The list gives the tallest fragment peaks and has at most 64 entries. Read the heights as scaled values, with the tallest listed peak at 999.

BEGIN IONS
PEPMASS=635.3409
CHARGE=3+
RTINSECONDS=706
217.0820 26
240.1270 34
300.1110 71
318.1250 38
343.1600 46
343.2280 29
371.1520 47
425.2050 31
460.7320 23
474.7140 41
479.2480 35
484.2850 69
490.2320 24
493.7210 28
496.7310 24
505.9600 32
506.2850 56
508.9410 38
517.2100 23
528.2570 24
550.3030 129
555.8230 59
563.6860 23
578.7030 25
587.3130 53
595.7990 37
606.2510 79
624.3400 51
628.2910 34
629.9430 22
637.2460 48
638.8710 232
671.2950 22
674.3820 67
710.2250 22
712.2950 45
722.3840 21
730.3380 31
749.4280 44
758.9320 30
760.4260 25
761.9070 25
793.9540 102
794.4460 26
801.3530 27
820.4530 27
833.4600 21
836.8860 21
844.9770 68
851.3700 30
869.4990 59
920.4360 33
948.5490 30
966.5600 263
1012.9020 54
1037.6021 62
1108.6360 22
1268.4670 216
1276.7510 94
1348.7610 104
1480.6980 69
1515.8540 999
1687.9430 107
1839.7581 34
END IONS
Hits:
1. SETAPAAPAAAPPAEKTPVK, 99%
Modified residues: none
Calculated monoisotopic mass: 1903.0051 Da
Mass error: -2.2 ppm
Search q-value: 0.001
Order not shown by the fragments: S1-E2, P5-A6, P8-A9, P13-T17, P18-K20
Peak annotations:
b2: 217.08
b3: 318.13
y3: 343.23
b4-H2O: 371.15
b7: 628.29
y13^2+: 638.87
y14^2+: 674.38
y16-H2O^2+: 749.43
y17^2+: 793.95
y8: 869.50
b11-H2O: 920.44
y9-H2O: 948.55
y9: 966.56
y10: 1037.60
y11: 1108.64
y13: 1276.75
y16: 1515.85
y18: 1687.94

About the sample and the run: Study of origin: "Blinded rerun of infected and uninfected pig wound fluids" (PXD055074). Sample: Sus scrofa domesticus. Recorded for this sample: material: wound fluid from dressing; time: 24 hours post infection (day 1); extract: endogenous peptides (30 kDa filtrate). Digestion protease: trypsin. Instrument of acquisition: timsTOF HT.